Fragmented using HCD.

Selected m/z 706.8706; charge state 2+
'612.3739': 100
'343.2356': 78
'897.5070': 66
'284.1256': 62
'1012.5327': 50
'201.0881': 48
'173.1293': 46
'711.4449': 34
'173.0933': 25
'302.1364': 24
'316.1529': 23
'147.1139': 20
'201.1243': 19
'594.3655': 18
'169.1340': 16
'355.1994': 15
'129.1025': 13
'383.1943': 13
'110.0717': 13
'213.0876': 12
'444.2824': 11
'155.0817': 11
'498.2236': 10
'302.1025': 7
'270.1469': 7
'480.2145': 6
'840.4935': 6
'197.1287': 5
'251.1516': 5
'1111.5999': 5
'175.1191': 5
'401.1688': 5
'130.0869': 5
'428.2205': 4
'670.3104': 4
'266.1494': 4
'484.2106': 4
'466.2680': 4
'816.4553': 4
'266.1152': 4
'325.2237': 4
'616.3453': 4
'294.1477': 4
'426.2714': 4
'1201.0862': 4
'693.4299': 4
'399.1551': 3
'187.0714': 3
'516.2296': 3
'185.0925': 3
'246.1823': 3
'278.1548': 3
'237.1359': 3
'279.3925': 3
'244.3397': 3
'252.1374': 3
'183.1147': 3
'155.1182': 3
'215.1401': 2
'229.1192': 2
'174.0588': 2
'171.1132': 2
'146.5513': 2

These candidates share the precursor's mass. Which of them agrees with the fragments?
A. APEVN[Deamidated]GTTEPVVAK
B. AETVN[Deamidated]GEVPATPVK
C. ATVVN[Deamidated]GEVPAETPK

The peptide is AETVN[Deamidated]GEVPATPVK (B). b and y ion matches: 2 for A, 13 for B and 2 for C.

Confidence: 99%
Explained peaks:
612.3739,y6
343.2356,y3
897.5070,y9
284.1256,b3-H2O
1012.5327,y10
201.0881,b2
173.1293,TV-CO internal
711.4449,y7
173.0933,a2
302.1364,b3
316.1529,TVN[Deamidated] internal
147.1139,y1
201.1243,TV internal
594.3655,y6-H2O
169.1340,VP-CO internal
129.1025,y1-H2O
383.1943,b4-H2O
444.2824,y4
498.2236,b5-H2O
270.1469,PAT internal
840.4935,y8
197.1287,VP internal
1111.5999,y11
401.1688,VN[Deamidated]GE internal
130.0869,y1-NH3
466.2680,PATPV internal
325.2237,y3-H2O
426.2714,y4-H2O
693.4299,y7-H2O
187.0714,GE internal
516.2296,b5
246.1823,y2
252.1374,PAT-H2O internal
183.1147,TV-H2O internal
229.1192,EV internal